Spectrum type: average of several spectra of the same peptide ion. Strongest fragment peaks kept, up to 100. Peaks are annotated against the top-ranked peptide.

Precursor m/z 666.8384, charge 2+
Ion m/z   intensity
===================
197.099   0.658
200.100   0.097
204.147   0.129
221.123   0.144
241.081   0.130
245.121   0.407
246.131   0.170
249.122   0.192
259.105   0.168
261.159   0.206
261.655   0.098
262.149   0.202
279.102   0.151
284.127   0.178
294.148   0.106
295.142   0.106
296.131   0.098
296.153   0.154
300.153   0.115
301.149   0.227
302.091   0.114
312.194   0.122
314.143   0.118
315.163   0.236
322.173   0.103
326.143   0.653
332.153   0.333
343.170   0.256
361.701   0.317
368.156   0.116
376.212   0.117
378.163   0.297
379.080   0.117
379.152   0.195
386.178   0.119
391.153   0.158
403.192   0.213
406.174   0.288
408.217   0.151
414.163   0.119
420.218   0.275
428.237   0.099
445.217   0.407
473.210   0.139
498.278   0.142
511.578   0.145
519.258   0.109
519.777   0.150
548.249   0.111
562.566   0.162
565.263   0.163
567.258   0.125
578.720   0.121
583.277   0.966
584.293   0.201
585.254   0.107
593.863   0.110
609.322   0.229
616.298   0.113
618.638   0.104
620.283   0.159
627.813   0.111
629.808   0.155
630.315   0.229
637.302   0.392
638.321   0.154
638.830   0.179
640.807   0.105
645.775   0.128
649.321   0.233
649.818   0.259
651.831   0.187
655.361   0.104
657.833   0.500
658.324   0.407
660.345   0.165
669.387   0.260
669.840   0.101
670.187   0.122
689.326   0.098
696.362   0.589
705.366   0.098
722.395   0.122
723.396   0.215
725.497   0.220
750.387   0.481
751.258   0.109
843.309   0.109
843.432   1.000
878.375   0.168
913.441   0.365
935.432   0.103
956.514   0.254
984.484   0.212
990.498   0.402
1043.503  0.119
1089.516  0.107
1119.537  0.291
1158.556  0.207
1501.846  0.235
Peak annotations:
mz,ion
843.43,y7
583.28,y5
197.10,b2-NH3
326.14,b3-NH3
696.36,y6
657.83,parent-H2O 2+
750.39,b6
245.12,y2-NH3
658.32,parent-NH3 2+
990.50,y8
637.30,b5
913.44,b7
332.15,y3-NH3
1119.54,y9
420.22,y4
343.17,b3
630.32,y10-NH3 2+ iso1
403.19,y4-NH3
984.48,b8
1158.56,b10
261.16,int FL
262.15,y2
638.83,y10 2+ iso1
565.26,y5-H2O
620.28,b5-NH3
629.81,y10-NH3 2+
638.32,y10 2+
473.21,b4-NH3
722.40,a6
295.14,int FF
Leading candidate: GREFFLYASSR (0.99)
Intensity explained: 49%
Species: Zea mays
Residues whose order the peaks leave open: none

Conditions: Sample from Zea mays. The technique used to fragment the peptides was CID.